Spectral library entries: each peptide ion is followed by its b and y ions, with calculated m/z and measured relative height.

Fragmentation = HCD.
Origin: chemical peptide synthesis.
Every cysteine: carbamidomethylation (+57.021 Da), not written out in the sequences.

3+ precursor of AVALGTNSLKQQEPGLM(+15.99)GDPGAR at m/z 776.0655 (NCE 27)
<pre>
171.113;0.30 [b2]
175.119;0.02 [y1]
242.150;0.53 [b3]
355.234;0.07 [b4]
400.230;1.00 [y4]
412.255;0.03 [b5]
416.703;0.03 [y8(2+)]
493.740;0.88 [y10(2+)]
513.303;0.02 [b6]
515.257;0.04 [y5]
542.311;0.03 [b11(2+)]
572.279;0.13 [y6]
606.341;0.05 [b12(2+)]
627.346;0.03 [b7]
670.862;0.06 [b13(2+)]
714.378;0.05 [b8]
719.314;0.13 [y7]
750.367;0.07 [y14(2+)]
827.462;0.03 [b9]
832.398;0.03 [y8]
850.425;0.08 [y16(2+)]
889.420;0.07 [y9]
907.447;0.11 [y17(2+)]
957.971;0.07 [y18(2+)]
986.472;0.91 [y10]
986.481;0.91 [y19(2+)]
1043.023;0.11 [y20(2+)]
1078.542;0.16 [y21(2+)]
1115.515;0.05 [y11]
1211.674;0.03 [b12]
1340.717;0.20 [b13]
</pre>

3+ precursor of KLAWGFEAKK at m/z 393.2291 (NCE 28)
<pre>
147.113;0.89 [y1]
173.626;0.09 [y3(2+)]
242.186;0.13 [b2]
275.208;0.49 [y2]
311.682;0.16 [y5(2+)]
313.223;0.13 [b3]
340.192;0.06 [y6(2+)]
346.245;0.81 [y3]
433.232;0.05 [y7(2+)]
475.287;1.00 [y4]
556.324;0.49 [b5]
622.356;0.19 [y5]
679.377;0.45 [y6]
703.393;0.08 [b6]
865.457;0.04 [y7]
</pre>

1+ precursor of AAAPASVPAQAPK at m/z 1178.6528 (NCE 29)
<pre>
214.119;0.01 [b3]
244.166;0.03 [y2]
311.171;0.05 [b4]
315.203;0.03 [y3]
382.208;0.09 [b5]
443.261;0.04 [y4]
469.241;0.03 [b6]
514.298;0.01 [y5]
568.309;0.14 [b7]
611.351;1.00 [y6]
665.362;0.01 [b8]
710.420;0.05 [y7]
736.399;0.01 [b9]
797.452;0.06 [y8]
864.457;0.05 [b10]
868.489;0.01 [y9]
935.495;0.13 [b11]
965.541;0.14 [y10]
1036.579;0.05 [y11]
</pre>

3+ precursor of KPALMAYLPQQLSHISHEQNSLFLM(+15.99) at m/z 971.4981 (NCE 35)
<pre>
166.053;1.00 [y1]
226.155;0.11 [b2]
279.137;0.75 [y2]
297.192;0.08 [b3]
410.276;0.14 [b4]
426.206;0.17 [y3]
539.290;0.02 [y4]
541.317;0.13 [b5]
557.310;0.01 [b10(2+)]
612.354;0.12 [b6]
621.339;0.04 [b11(2+)]
626.322;0.01 [y5]
677.881;0.02 [b12(2+)]
736.354;0.01 [y12(2+)]
775.417;0.17 [b7]
789.927;0.05 [b14(2+)]
846.469;0.04 [b15(2+)]
888.501;0.32 [b8]
889.985;0.05 [b16(2+)]
958.514;0.04 [b17(2+)]
1023.035;0.07 [b18(2+)]
1087.065;0.04 [b19(2+)]
1113.613;0.03 [b10]
1144.086;0.03 [b20(2+)]
1187.602;0.04 [b21(2+)]
1244.144;0.03 [b22(2+)]
1317.678;0.02 [b23(2+)]
1354.755;0.01 [b12]
</pre>

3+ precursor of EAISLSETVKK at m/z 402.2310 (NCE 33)
<pre>
147.113;0.21 [y1]
201.087;0.07 [b2]
238.166;0.01 [y4(2+)]
275.208;0.26 [y2]
302.687;0.01 [y5(2+)]
314.171;0.01 [b3]
346.203;0.12 [y6(2+)]
374.276;0.08 [y3]
402.745;0.12 [y7(2+)]
446.261;0.16 [y8(2+)]
475.324;0.23 [y4]
604.366;0.16 [y5]
691.398;1.00 [y6]
804.483;0.09 [y7]
891.515;0.16 [y8]
</pre>